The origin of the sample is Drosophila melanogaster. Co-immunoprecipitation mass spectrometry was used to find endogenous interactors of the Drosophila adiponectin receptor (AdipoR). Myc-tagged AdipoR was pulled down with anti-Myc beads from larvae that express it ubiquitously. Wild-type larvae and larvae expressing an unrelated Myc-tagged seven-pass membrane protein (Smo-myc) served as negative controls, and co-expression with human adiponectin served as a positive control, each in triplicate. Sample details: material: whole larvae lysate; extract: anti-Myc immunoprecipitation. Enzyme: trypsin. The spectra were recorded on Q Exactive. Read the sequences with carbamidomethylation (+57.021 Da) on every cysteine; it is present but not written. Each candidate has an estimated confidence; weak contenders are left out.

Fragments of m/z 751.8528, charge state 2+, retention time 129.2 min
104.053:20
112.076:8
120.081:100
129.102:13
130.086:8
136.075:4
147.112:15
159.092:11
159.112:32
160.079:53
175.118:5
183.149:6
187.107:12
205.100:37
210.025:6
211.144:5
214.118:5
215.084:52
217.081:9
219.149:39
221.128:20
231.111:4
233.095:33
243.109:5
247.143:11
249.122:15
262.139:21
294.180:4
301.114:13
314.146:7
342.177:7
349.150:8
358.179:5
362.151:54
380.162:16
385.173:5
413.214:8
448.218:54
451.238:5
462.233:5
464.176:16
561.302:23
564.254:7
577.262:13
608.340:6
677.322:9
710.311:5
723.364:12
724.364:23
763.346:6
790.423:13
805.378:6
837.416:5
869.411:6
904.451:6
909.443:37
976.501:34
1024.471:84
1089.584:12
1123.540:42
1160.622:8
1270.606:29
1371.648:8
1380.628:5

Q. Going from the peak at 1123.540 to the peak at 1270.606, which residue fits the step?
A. They sit 147.066 apart, and that matches phenylalanine (F) (residue mass 147.068).

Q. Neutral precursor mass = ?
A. Result 1501.691 Da; calc: (m/z − 1.00728) × 2.

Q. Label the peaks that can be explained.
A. 147.112 (y1+ +K) | 262.139 (y2+ +D) | 448.218 (y3+ +W) | 561.302 (y4+ +I) | 724.364 (y5+ +Y) | 909.443 (y7+ +GQ) | 1024.471 (y8+ +D) | 1123.540 (y9+ +V) | 1270.606 (y10+ +F) | 1371.648 (y11+ +T) | 233.095 (b2+ +MT) | 380.162 (b3+ +F) | 129.102 (y1-H2O+) | 130.086 (y1-NH3+) | 677.322 (y11-H2O++) | 215.084 (b2-H2O+) | 362.151 (b3-H2O+) | 205.100 (a2+) | 219.149 (internal-FV-CO) | 221.128 (internal-TF-CO) | 231.111 (internal-TF-H2O) | 247.143 (internal-FV) | 249.122 (internal-TF) | 301.114 (internal-DGQ) | 349.150 (internal-GQY) | 462.233 (internal-GQYI) | 464.176 (internal-DGQY) | 104.053 (immonium M) | 120.081 (immonium F) | 136.075 (immonium Y) | 159.092 (immonium W)

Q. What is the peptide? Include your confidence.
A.
* MTFVDGQYIWDK | 0.99
Probable co-eluting peptide: VNQAIWLLCTGAR, 2+, precursor 751.40. Ions: 175.118 (y1+) | 214.118 (b2+) | 342.177 (b3+) | 413.214 (b4+) | 564.254 (y5+) | 790.423 (y7+) | 976.501 (y8+) | 1089.584 (y9+) | 1160.622 (y10+)